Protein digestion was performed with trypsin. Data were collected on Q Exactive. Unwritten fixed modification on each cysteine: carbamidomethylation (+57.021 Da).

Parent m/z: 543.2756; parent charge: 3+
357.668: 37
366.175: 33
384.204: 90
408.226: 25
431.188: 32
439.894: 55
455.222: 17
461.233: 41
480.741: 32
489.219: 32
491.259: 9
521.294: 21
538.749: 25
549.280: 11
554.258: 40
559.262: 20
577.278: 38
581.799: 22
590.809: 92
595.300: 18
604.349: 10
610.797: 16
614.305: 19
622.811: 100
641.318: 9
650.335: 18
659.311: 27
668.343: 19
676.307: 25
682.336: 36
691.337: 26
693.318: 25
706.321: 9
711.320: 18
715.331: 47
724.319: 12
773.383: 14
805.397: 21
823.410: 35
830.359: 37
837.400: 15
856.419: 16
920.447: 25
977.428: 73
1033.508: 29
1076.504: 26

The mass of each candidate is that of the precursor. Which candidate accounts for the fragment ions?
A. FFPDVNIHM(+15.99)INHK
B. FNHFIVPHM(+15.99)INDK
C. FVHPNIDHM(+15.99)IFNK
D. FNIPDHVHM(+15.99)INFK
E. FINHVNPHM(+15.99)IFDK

Choice C, FVHPNIDHM(+15.99)IFNK.

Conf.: secure
Explained peaks: 622.811 y10(2+), 590.809 y10-CH4SO(2+), 384.204 b3, 554.258 b9(2+), 577.278 internal-PNIDH, 682.336 y11-H2O(2+), 823.410 b7, 480.741 b8(2+), 1033.508 y8, 691.337 y11(2+), 408.226 y3, 920.447 y7, 805.397 y6, 614.305 y10-NH3(2+), 668.343 y5, 595.300 b5, 610.797 b10(2+), 604.349 y5-CH4SO